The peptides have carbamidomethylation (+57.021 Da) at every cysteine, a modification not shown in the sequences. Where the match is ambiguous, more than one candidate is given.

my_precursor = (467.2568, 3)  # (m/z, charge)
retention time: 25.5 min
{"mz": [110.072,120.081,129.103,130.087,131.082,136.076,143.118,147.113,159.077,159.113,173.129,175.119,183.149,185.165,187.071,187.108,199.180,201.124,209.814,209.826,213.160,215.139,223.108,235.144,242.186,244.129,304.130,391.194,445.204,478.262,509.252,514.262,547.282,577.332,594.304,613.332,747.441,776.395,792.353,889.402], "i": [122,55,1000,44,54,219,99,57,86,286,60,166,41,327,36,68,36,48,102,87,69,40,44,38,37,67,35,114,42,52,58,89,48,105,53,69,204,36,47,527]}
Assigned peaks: {"175.119": "y1 +R", "391.194": "y3 +SE", "792.353": "y7", "889.402": "y8 +P", "445.204": "y8 2+", "509.252": "y9 2+ +K", "594.304": "y11 2+ +GL", "213.160": "b2 +VL", "613.332": "b12 2+", "185.165": "a2", "242.186": "a3"}
Peptide: VLGLKPGQTDSER, 99%
Molecular formula: C59H102N18O21
Precursor error: +1.3 ppm
Share of listed intensity explained: 32%
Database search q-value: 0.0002
Measured neutral mass: 1398.749 Da
Order not shown by the fragments: V1-L2, G3-L4, G7-D10, S11-E12

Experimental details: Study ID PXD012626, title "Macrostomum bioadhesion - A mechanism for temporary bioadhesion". Source species: Macrostomum lignano. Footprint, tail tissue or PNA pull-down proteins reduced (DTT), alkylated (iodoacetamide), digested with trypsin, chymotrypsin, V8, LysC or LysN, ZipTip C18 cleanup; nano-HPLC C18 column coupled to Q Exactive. Recorded for this sample: strain: DV1; material: tail tissue; extract: deglycosylated. Digestion of the proteins employed trypsin. Run on Q Exactive, fragmented with HCD.